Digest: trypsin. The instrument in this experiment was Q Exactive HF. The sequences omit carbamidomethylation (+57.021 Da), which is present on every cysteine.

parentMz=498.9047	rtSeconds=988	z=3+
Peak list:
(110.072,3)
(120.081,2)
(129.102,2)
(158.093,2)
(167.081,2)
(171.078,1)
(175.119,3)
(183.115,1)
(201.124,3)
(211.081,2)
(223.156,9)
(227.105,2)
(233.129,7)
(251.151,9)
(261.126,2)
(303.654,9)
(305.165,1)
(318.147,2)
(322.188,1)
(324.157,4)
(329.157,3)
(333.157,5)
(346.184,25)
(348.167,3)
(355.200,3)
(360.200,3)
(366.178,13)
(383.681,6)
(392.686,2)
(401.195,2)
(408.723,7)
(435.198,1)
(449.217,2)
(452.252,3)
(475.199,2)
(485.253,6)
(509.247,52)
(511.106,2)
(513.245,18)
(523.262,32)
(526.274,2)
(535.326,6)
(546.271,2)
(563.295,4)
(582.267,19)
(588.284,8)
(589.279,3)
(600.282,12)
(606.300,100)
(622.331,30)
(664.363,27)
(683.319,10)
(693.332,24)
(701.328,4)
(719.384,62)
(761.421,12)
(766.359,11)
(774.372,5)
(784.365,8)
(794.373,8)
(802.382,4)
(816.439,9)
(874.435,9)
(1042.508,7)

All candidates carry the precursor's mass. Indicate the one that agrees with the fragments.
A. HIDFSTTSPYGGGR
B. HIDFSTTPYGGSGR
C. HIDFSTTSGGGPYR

HIDFSTTSPYGGGR, choice A.

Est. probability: 0.99
What each peak is: 175.12 -> y1; 346.18 -> y4; 509.25 -> y5; 606.30 -> y6; 303.65 -> y6++; 693.33 -> y7; 794.37 -> y8; 251.15 -> b2; 366.18 -> b3; 513.25 -> b4; 600.28 -> b5; 701.33 -> b6; 802.38 -> b7; 158.09 -> y1-NH3; 329.16 -> y4-NH3; 589.28 -> y6-NH3; 348.17 -> b3-H2O; 582.27 -> b5-H2O; 683.32 -> b6-H2O; 784.37 -> b7-H2O; 392.69 -> b7-H2O++; 223.16 -> a2; 485.25 -> a4; 233.13 -> int PY-CO; 261.13 -> int PY; 318.15 -> int PYG; 110.07 -> Imm-H; 120.08 -> Imm-F